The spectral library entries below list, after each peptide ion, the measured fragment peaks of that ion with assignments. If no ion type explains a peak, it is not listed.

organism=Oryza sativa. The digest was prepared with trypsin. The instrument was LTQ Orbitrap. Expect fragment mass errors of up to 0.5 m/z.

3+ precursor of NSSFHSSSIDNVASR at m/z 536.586
175.1 4 y1
202.0 6 b2
333.2 100 y3
432.5 16 y4
465.4 16 b9-H2O²⁺
518.5 27 y10²⁺
522.8 22 b10-H2O²⁺
528.3 5 y5-H2O
546.2 10 y5
588.8 14 b11²⁺
629.5 66 b12-H2O²⁺
638.2 56 b12²⁺
660.3 12 b6 or y12²⁺
661.3 31 y6
662.4 5 y6 iso1
695.1 17 y13-H2O²⁺
703.7 29 y13²⁺
747.4 12 b7 or y14²⁺
834.4 5 b8
948.4 5 y9
Posterior probability: 0.99

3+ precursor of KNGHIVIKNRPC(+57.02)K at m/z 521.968
281.1 15 y4²⁺
283.1 19 b3-NH3
325.4 2 b6²⁺
458.2 4 y7²⁺
473.5 17 b12³⁺
479.4 18 y12³⁺
507.9 3 y8²⁺
550.3 2 b5
581.0 2 b10²⁺
649.3 6 b6
661.6 15 y11²⁺
674.5 11 y5
718.6 100 y12²⁺
762.5 3 b7
802.4 8 y6
915.6 3 y7
1014.5 3 y8
Posterior probability: 0.99

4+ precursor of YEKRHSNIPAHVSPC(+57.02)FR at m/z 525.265
290.3 12 y4²⁺
293.1 3 b2
445.5 41 b11³⁺
478.4 15 b12³⁺ or y8-H2O²⁺
482.3 4 y3
507.7 65 b13³⁺
579.3 39 y4
580.3 11 y4 iso1
598.9 40 b10²⁺
603.1 35 y15³⁺
666.3 49 y5
667.6 100 b11²⁺
765.3 13 y6
766.4 5 y6 iso1
Posterior probability: 0.99

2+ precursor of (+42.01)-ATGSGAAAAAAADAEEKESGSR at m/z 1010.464
398.2 7 b5-H2O
406.2 14 y4
416.1 4 b5
469.1 7 b6-H2O
487.1 15 b6
535.4 13 y5
540.3 7 b7-H2O
558.2 14 b7
611.3 14 b8-H2O
629.1 25 b8
663.4 23 y6
682.3 8 b9-H2O
700.2 29 b9
701.3 6 b9 iso1
732.1 7 y15²⁺
753.3 7 b10-H2O
767.6 9 y16²⁺
771.2 25 b10
772.2 4 b10 iso1
792.5 23 y7
793.5 6 y7 iso1
824.3 5 b11-H2O
831.6 9 y18²⁺
842.3 18 b11
875.1 4 y19²⁺
903.5 10 y20²⁺ or y8-H2O
921.5 14 y8
922.4 4 y8 iso1
954.0 19 y21²⁺
992.5 100 y9
993.6 30 y9 iso1
1107.6 40 y10
1108.7 14 y10 iso1
1160.5 4 y11-H2O
1178.6 64 y11
1179.5 17 y11 iso1
1249.6 77 y12
1250.5 21 y12 iso1
1302.6 4 y13-H2O
1320.6 71 y13
1321.6 24 y13 iso1
1373.6 5 y14-H2O
1391.6 60 y14
1392.6 18 y14 iso1
1462.7 38 y15
1463.8 17 y15 iso1
1533.7 18 y16
1534.8 5 y16 iso1
1614.6 7 b18
1615.5 4 b18 iso1
Posterior probability: 0.99

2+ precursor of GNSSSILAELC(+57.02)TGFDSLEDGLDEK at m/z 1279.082
561.2 25 y5
676.3 27 y6
805.4 22 y7
918.4 15 y8
1005.3 39 y9
1120.4 51 y10
1233.4 16 b12
1324.4 56 y12
1325.3 22 y12 iso1
1425.5 82 y13
1426.6 30 y13 iso1
1552.2 22 b15
1585.3 55 y14
1698.3 100 y15
1809.5 19 y16-H2O
1827.5 36 y16
1898.6 60 y17
Posterior probability: 0.99

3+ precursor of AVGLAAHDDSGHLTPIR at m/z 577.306
175.2 3 y1
228.2 4 b3
385.3 11 y3
412.2 6 b5
440.8 45 y8²⁺
464.1 8 y13³⁺
483.3 3 b6
486.4 21 y4
487.4 3 y4 iso1
498.5 10 y9²⁺
501.6 8 y14³⁺
520.8 94 y15³⁺
554.0 10 y16³⁺
555.8 8 y10²⁺
566.1 39 b12²⁺
599.4 20 y5
600.4 4 y5 iso1
622.8 9 b13²⁺
624.5 45 y11²⁺
660.1 51 y12²⁺
673.3 5 b14²⁺
695.6 100 y13²⁺
735.3 5 b8
751.8 7 y14²⁺
771.6 13 y15-H2O²⁺
778.4 6 b16²⁺
780.3 80 y15²⁺
850.3 23 b9
851.5 7 b9 iso1
880.6 3 y8
1110.5 4 y10
Posterior probability: 0.99